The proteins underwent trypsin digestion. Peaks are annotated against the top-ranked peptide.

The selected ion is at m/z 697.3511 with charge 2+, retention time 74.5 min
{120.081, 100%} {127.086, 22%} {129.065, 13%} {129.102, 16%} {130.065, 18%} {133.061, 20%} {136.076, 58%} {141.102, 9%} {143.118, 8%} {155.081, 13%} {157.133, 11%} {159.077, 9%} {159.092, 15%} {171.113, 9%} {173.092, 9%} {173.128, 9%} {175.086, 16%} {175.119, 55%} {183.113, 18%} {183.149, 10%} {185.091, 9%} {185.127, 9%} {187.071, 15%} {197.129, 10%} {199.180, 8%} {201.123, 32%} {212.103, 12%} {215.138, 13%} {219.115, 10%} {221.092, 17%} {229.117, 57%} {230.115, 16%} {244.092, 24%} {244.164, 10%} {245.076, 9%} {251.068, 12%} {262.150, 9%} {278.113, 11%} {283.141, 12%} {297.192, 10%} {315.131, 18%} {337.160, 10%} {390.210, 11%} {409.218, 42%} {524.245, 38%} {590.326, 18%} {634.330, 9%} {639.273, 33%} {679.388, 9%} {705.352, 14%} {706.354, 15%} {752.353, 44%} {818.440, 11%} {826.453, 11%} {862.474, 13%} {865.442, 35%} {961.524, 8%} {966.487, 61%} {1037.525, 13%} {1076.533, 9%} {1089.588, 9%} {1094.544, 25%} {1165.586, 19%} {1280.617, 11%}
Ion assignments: 120.08 (immonium F) | 129.07 (int. AG) | 155.08 (int. AT-H2O) | 159.08 (int. DA-CO) | 173.09 (int. AT) | 175.12 (y1) | 187.07 (int. DA) | 197.13 (int. TL-H2O) | 201.12 (a2) | 212.10 (int. GAT-H2O) | 215.14 (int. TL) | 229.12 (b2) | 230.12 (int. GAT) | 244.09 (int. DAG) | 262.15 (y2) | 315.13 (int. DAGA) | 409.22 (y3) | 524.25 (y4) | 639.27 (y5) | 752.35 (y6) | 865.44 (y7) | 966.49 (y8) | 1037.53 (y9) | 1076.53 (y10-H2O) | 1094.54 (y10) | 1165.59 (y11) | 1280.62 (y12)
Likeliest peptide: LDAGATLLDDFSR
Confidence: 0.99
Alternatives: nothing close
Modified residues: none
Elemental formula: C60H96N16O22
Explained intensity: 60%
Bond coverage: 12 of 12
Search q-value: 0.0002
From protein: SH3 domain-containing protein (PTSG_03499, F2U5S7)
Protein positions: 45-57
Organism: Salpingoeca rosetta
Stretches of unproven order: none